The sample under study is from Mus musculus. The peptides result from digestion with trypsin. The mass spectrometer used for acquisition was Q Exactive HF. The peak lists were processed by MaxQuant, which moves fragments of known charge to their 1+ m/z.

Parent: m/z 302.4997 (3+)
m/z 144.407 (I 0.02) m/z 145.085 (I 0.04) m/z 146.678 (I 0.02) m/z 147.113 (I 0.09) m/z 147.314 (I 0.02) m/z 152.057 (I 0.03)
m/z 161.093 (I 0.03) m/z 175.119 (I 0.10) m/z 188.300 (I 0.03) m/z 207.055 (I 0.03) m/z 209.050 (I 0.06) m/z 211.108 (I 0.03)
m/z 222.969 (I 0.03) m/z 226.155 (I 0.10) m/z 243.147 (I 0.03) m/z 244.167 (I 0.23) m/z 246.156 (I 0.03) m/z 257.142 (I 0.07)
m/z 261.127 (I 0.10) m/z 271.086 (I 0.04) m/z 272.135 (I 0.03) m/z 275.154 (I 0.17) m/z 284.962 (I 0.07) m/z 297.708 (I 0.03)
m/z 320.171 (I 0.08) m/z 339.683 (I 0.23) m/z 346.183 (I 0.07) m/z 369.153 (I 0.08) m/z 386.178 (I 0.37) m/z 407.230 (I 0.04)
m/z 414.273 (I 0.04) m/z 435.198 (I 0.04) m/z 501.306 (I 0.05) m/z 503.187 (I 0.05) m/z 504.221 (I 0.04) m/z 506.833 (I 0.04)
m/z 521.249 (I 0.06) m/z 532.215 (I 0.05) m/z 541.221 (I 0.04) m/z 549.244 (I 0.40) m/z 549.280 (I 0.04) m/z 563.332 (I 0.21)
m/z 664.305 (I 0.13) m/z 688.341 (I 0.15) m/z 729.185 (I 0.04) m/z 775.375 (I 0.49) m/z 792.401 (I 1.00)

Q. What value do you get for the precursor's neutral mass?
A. 904.477 Da, i.e. (m/z − 1.00728) × 3.

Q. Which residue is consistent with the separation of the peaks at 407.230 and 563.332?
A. Observed 156.102, residue mass 156.101, matched to arginine (R).

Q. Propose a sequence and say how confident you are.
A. LNDRYPK
Conf.: 99%
Competing matches: none in contention

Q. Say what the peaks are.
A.
y1: 147.11
y2: 244.17
y3: 407.23
y4: 563.33
y5++: 339.68
y6: 792.40
y2-H2O: 226.16
y6-NH3: 775.38
b2-NH3: 211.11
internal DR: 272.14
internal RY: 320.17
internal NDR: 386.18
internal DRY: 435.20
internal NDRY: 549.24

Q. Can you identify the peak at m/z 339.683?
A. The peak at m/z 339.683 is assigned to y5++, which represents the last 5 residues (DRYPK), charge 2+.